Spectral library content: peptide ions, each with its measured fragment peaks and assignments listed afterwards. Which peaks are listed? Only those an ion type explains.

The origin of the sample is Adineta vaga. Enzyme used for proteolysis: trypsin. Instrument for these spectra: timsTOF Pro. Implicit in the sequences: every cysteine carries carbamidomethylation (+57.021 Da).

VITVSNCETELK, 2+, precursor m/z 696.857
296.195|238 b3-H2O
314.209|101 b3
391.130|76 internal CET
395.265|71 b4-H2O
490.289|108 y4
581.782|78 y10-H2O^2
582.271|77 y10-NH3^2
590.786|150 y10^2
619.327|126 y5
779.359|174 y6
876.380|65 y7-NH3
893.403|280 y7
903.427|75 b8
963.414|76 y8-NH3
980.438|999 y8
1079.503|494 y9
1180.552|859 y10
Estimated confidence: 99%

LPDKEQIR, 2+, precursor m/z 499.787
271.176|10 y2-NH3
337.204|39 y5^2
341.184|30 internal PDK
416.264|40 y3
528.277|26 y4-NH3
545.305|164 y4
598.286|14 internal PDKEQ
656.374|11 y5-NH3
673.400|248 y5
683.375|29 a6
711.369|20 b6
771.405|36 y6-NH3
788.427|592 y6
824.451|19 b7
867.464|50 y7-H2O
885.481|999 y7
998.567|451 precursor
Estimated confidence: 99%

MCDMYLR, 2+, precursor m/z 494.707
271.178|32 y2-NH3
276.065|54 internal CD
288.202|31 y2
407.106|153 b3
410.137|26 internal DMY
434.240|48 y3-NH3
451.269|176 y3
565.284|26 y4-NH3
570.170|30 internal CDMY
582.308|516 y4
679.322|16 y5-H2O
680.306|29 y5-NH3
697.334|889 y5
840.335|42 y6-NH3
857.364|999 y6
Estimated confidence: 99%

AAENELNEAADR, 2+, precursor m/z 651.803
244.093|43 internal EN
272.123|47 b3
355.126|62 internal ENE-H2O
361.184|111 y3
373.137|58 internal ENE
386.167|65 b4
432.221|241 y4
498.185|119 b5-NH3
515.211|180 b5
561.264|288 y5
628.295|52 b6
642.790|77 precursor-H2O^2
675.308|999 y6
788.391|916 y7
899.419|71 y8-H2O
917.434|355 y8
1013.450|99 b10
1031.477|488 y9
1160.520|219 y10
1231.557|46 y11
1302.595|126 precursor
Estimated confidence: 99%

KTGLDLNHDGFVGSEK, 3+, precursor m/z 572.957
420.213|112 y4
519.281|126 y5
650.801|105 y12-NH3^2
723.371|163 y7
742.403|145 b7
785.878|247 b15^2
794.884|347 y15^2
838.391|355 y8
975.454|111 y9
994.498|143 b9
1297.660|81 b12
1470.701|119 y14-NH3
1487.709|476 y14
1588.759|689 y15
1716.862|999 precursor
Estimated confidence: 99%